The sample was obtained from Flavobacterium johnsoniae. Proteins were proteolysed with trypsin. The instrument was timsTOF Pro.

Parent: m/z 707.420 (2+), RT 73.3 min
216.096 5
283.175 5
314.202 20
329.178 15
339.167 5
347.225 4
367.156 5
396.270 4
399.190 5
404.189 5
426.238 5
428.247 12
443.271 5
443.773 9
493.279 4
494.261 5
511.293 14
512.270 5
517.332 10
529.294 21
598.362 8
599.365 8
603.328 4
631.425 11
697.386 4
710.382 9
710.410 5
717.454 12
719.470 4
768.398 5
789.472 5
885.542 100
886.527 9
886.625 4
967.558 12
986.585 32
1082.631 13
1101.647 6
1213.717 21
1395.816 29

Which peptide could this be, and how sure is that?
SLLNTPASIGILSK
Confidence in the match: 99%

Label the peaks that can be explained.
| m/z | ion |
|---|---|
| 216.096 | NT internal |
| 314.202 | b3 |
| 329.178 | LNT internal |
| 347.225 | y3 |
| 428.247 | b4 |
| 443.271 | y9 2+ |
| 511.293 | b5-H2O |
| 512.270 | b5-NH3 |
| 517.332 | y5 |
| 529.294 | b5 |
| 598.362 | y12-H2O 2+ |
| 697.386 | b7 |
| 717.454 | y7 |
| 885.542 | y9 |
| 986.585 | y10 |
| 1082.631 | y11-H2O |
| 1213.717 | y12 |

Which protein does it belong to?
Iron complex outermembrane recepter protein (SAMN05444388_103414, A0A1M5LCE9), residues 50 to 63.